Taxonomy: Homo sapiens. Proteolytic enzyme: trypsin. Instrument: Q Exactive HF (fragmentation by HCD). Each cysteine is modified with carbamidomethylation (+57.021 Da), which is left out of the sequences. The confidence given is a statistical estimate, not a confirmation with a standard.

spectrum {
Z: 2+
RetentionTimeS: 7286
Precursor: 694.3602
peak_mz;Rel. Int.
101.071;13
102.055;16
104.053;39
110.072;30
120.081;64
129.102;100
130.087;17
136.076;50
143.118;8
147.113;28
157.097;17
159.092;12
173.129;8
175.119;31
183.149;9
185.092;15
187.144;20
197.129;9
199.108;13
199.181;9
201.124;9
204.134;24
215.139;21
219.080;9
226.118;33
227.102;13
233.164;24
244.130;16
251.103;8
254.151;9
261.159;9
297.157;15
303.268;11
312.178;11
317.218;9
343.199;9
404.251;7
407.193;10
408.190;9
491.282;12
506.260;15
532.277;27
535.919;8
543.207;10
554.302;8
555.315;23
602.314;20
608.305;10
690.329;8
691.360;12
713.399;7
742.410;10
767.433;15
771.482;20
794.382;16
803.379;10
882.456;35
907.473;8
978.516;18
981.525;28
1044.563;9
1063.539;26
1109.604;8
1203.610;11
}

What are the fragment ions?
147.113 → y1+
204.134 → y2+
317.218 → y3+
404.251 → y4+
491.282 → y5+
767.433 → y7+
882.456 → y8+
981.525 → y9+
555.315 → y10++
407.193 → b3+
506.260 → b4+
129.102 → y1-H2O+
130.087 → y1-NH3+
251.103 → a2+
343.199 → int DKV
136.076 → Imm-Y

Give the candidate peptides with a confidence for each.
YDKVDYLSSLGK
Est. probability: 0.99
Competing matches: none

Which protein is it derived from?
Flotillin-2 (FLOT2, Q14254), residues 158 to 169.